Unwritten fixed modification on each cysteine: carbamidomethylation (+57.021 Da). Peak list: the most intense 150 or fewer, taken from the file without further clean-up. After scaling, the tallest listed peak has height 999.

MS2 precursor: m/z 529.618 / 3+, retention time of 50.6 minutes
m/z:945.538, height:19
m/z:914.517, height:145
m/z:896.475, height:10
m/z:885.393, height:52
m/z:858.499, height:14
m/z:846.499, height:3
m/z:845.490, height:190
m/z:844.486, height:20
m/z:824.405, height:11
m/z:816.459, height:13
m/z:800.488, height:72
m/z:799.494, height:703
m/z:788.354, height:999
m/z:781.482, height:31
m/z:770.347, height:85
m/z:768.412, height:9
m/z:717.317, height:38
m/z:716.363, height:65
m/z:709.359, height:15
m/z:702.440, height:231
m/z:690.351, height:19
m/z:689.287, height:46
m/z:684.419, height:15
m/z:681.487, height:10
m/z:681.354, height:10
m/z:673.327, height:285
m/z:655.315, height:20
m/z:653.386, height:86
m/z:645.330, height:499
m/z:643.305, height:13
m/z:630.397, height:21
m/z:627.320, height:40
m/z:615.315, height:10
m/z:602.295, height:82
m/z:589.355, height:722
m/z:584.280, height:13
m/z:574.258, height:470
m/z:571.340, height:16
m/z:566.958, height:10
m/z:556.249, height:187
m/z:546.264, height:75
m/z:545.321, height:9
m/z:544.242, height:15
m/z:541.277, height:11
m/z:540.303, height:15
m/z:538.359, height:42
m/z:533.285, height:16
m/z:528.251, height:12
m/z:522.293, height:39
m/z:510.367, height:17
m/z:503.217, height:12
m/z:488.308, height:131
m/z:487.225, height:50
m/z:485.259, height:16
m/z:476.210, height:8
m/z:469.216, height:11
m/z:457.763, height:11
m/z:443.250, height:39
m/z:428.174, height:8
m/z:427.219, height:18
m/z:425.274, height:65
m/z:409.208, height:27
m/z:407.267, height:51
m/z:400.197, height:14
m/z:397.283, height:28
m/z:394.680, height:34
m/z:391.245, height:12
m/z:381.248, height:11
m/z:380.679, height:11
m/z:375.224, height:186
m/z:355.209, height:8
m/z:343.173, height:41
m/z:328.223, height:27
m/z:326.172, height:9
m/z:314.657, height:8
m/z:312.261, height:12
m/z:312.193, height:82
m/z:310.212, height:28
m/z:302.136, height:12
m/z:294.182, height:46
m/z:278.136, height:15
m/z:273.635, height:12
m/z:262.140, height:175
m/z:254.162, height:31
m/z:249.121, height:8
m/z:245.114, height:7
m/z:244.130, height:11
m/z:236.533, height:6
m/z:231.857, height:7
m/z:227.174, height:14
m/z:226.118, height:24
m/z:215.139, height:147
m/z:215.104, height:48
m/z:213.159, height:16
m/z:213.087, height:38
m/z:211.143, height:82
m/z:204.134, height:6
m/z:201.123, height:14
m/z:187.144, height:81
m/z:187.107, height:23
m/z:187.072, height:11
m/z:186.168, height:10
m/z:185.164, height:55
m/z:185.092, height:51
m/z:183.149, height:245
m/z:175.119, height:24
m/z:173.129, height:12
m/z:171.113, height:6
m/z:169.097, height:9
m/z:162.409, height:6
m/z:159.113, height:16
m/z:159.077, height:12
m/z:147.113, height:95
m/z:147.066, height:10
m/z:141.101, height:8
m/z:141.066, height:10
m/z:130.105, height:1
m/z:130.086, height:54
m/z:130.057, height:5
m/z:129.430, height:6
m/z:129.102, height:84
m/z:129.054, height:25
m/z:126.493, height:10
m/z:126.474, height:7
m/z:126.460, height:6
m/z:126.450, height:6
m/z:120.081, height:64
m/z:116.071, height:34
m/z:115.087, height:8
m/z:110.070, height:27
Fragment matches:
788.354	b8
589.355	y5
799.494	y7
645.330	a7
574.258	b6
673.327	b7
183.149	int. PI-CO
702.440	y6
556.249	b6-H2O
375.224	y3
262.140	y2
215.139	int. IT
914.517	y8
488.308	y4
147.113	y1
653.386	int. PITLLD
770.347	b8-H2O
129.102	y1-H2O
312.193	int. PIT
211.143	int. PI
187.144	int. IT-CO
546.264	a6
425.274	int. PITL
130.086	y1-NH3
185.092	int. DP-CO
487.225	b5
215.104	int. VD
294.182	int. PIT-H2O
538.359	int. PITLL
343.173	b3
443.250	int. TLLD
213.087	int. DP
394.680	b8++
781.482	y7-H2O
310.212	int. ITL-H2O
328.223	int. ITL
187.107	int. SV
655.315	b7-H2O
427.219	int. DPIT
159.113	int. SV-CO
571.340	y5-H2O
227.174	int. LL
400.197	b4
302.136	int. SVD
391.245	y7-H2O++
159.077	a2
469.216	b5-H2O
244.130	y2-H2O
187.072	b2
457.763	y8++
169.097	int. SV-H2O
326.172	int. DPI
245.114	y2-NH3
Possible peptides:
1. ADRGSSVDPITLLDK (99%)
Modified residues: none | Elemental formula: C67H115N19O25 | Protein's organism: Sordaria macrospora | Measured neutral mass: 1585.832 Da

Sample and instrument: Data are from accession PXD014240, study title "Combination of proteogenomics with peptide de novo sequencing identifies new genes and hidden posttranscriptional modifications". The sample was sourced from Sordaria macrospora. The sample: strain: R19027 (wild type); genotype: wild type; genome: PRJNA391581; material: mycelium; time: 7 days; medium: BMM liquid medium; method: trypsin digestion, pH 8. Digestion of the proteins employed trypsin.